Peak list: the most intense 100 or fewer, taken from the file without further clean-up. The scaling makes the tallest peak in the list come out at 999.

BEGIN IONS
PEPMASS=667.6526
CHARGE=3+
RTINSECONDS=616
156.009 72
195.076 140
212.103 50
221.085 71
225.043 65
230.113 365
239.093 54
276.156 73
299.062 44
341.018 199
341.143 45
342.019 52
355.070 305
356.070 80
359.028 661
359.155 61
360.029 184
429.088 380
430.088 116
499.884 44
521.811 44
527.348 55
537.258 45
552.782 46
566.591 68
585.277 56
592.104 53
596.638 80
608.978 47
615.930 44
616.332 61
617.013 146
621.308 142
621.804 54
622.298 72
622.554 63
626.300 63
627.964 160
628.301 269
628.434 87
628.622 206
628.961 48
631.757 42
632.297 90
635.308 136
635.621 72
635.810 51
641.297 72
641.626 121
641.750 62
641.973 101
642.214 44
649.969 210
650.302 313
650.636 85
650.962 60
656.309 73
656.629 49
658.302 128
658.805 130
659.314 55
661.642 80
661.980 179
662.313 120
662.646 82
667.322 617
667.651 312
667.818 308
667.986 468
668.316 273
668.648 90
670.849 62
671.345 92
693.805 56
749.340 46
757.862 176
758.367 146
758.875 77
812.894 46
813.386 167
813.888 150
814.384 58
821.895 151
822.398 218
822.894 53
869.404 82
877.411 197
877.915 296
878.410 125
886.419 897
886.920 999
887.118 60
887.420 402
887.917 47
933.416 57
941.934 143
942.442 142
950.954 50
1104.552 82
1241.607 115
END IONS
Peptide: TQEQC[Propionamide]VHNETKNELEK
Confidence: highly likely, 90%
PTMs: propionamide on C5
Elemental formula: C81H133N25O32S
Precursor mass error: +4.5 ppm
Explained intensity: 50%
Protein match: Dynamin-like GTPase OPA1, mitochondrial (OPA1, O60313)
Organism: Homo sapiens
Neutral mass: 1999.936 Da
Order not shown by the fragments: T1-Q2, N8-L14, E15-K16
Explained peaks:
mz,ion
212.103,b2-H2O
230.113,b2
276.156,y2
341.143,b3-H2O
359.155,b3
552.782,y9++
621.308,y10++
621.804,y10++ isotope
661.642,prec-H2O+++
661.980,prec-NH3+++
662.313,prec-NH3+++ isotope
662.646,prec-NH3+++ 2nd isotope
667.651,prec+++
667.986,prec+++ isotope
668.316,prec+++ 2nd isotope
668.648,prec+++ 3rd isotope
670.849,y11++
671.345,y11++ isotope
749.340,y12-NH3++
757.862,y12++
758.367,y12++ isotope
758.875,y12++ 2nd isotope
812.894,y13-H2O++
813.386,y13-NH3++
813.888,y13-NH3++ isotope
814.384,y13-NH3++ 2nd isotope
821.895,y13++
822.398,y13++ isotope
822.894,y13++ 2nd isotope
877.411,y14-H2O++
877.915,y14-NH3++
878.410,y14-NH3++ isotope
886.419,y14++
886.920,y14++ isotope
887.420,y14++ 2nd isotope
887.917,y14++ 3rd isotope
941.934,y15-NH3++
942.442,y15-NH3++ isotope
1104.552,y9
1241.607,y10

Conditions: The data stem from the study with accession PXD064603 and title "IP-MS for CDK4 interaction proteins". Species: Homo sapiens. The enzyme used for digestion was trypsin. Instrument used: Orbitrap Fusion Lumos. Fragmentation used: HCD.